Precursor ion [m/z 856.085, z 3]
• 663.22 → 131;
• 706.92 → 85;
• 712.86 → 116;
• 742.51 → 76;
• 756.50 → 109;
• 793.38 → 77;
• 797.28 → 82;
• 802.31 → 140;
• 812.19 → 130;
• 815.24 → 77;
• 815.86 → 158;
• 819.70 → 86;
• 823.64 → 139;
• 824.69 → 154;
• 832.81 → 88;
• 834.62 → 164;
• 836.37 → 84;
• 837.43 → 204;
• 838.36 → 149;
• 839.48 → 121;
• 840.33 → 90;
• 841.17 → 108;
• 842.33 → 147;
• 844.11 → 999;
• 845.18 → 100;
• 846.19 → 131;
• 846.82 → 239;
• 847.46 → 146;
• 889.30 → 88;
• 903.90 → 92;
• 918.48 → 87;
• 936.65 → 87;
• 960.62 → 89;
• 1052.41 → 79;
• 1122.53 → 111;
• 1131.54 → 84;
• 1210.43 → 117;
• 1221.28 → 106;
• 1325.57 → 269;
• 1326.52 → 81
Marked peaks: 742.51: b8, 815.86: b16^2, 1052.41: b21^2, 1131.54: b23^2, 1210.43: b25^2, 847.46: y9-H2O, 918.48: y10-H2O, 1122.53: b23-H2O^2, 663.22: y13^2 or b14-H2O^2
ID: LGSTGNVLSVQDATWTADGTESAGTK
Conf.: 60%

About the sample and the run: The study's record names Bathymodiolus thermophilus and Bathymodiolus azoricus. Sample conditions: material: gill tissue. The protease here was trypsin. Fragment tolerance: 0.5 m/z.